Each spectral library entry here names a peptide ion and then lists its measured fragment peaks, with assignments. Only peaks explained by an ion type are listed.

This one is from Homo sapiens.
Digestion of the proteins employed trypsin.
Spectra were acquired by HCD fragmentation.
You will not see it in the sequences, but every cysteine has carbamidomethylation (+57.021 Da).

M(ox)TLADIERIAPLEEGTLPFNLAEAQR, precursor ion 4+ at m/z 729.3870
101.071(24%)[immonium Q]  102.055(65%)[immonium E]  120.081(84%)[immonium F]  131.081(13%)[int(GT-CO)]  157.133(13%)[int(LA-CO)]  159.076(15%)[int(GT)]  169.097(10%)[int(AP)]  173.092(10%)[int(AE-CO)]  175.119(23%)[y1+]  183.149(25%)[int(PL-CO)]
185.128(20%)[int(LA)]  187.071(11%)[int(AD)]  187.144(14%)[int(TL-CO)]  197.128(17%)[int(TL-H2O)]  201.087(14%)[int(AE)]  201.123(29%)[int(DI-CO)]  211.144(22%)[int(PL)]  215.139(15%)[int(TL)]  217.133(36%)[int(PF-CO)]  228.134(14%)[int(NL)]
229.118(13%)[int(DI)]  243.133(14%)[int(IE)]  245.129(23%)[int(PF)]  249.090(43%)[b2+]  340.187(33%)[int(PLE)]  359.171(38%)[int(PFN)]  362.173(19%)[b3+]  374.214(20%)[y3+]  469.227(15%)[int(PLEE)]  503.256(23%)[y4+]
514.763(12%)[y9-NH3++]  523.275(68%)[y9++]  526.253(11%)[int(PLEEG)]  565.797(18%)[b10++]  574.293(58%)[y5+]  614.319(11%)[b11++]  687.383(21%)[y6+]  735.386(16%)[b13++]  801.418(36%)[y7+]  948.489(16%)[y8+]
1045.542(100%)[y9+]  1130.587(42%)[b10+]
Match confidence: 0.99